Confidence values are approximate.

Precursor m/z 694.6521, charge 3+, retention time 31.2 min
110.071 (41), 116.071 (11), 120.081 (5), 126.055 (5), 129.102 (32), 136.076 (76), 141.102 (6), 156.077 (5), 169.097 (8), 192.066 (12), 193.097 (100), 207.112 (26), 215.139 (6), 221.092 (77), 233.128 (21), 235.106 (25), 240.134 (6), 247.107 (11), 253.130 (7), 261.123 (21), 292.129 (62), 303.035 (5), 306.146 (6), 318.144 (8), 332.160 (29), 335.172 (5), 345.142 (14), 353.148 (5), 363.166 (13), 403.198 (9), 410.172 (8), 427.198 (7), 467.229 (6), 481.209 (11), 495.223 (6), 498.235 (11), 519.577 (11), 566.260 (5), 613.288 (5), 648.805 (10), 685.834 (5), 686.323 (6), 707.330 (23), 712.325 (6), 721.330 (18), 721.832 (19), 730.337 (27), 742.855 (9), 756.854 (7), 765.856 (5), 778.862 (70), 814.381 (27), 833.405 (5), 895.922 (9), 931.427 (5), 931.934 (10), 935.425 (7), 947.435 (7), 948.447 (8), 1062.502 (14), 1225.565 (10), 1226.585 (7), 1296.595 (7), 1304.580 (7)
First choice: GYAYAPYAYGGPKYYGSHP [0.99]
PTMs: none
Molecular formula: C101H128N22O27
Monoisotopic mass: 2080.9319 Da
Share of listed intensity explained: 72%
Bonds covered: 10 of 18
Observed mass: 2080.934 Da
Residues whose order the peaks leave open: G1-Y2, G10-S17
Assignments: 110.071 imm H, 116.071 y1, 136.076 imm Y, 141.102 int(AP-CO), 169.097 int(AP), 193.097 a2, 207.112 int(YA-CO), 221.092 b2, 233.128 int(PY-CO), 235.106 int(YA), 253.130 y2, 261.123 int(PY), 292.129 b3, 306.146 int(AYA), 332.160 int(YAP), 403.198 int(AYAP), 495.223 int(YAPY), 613.288 y11^2, 648.805 y12^2, 721.330 y13-H2O^2, 721.832 y13-H2O^2 M+1, 730.337 y13^2, 778.862 y14^2, 814.381 y15^2, 895.922 y16^2, 931.427 y17^2, 931.934 y17^2 M+1, 1062.502 y10, 1225.565 y11, 1296.595 y12

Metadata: Biological source: Diaphorina citri. The study develops methods to extract endogenous peptides from the Asian citrus psyllid, the insect vector of the bacteria causing Huanglongbing, and describes its native peptidome with a focus on candidate neuropeptides. Phenol, chloroform/methanol and TCA/acetone extraction methods were compared. Was there a digestion step? No, the peptides were measured without protease treatment. Acquisition instrument: Orbitrap Fusion Lumos.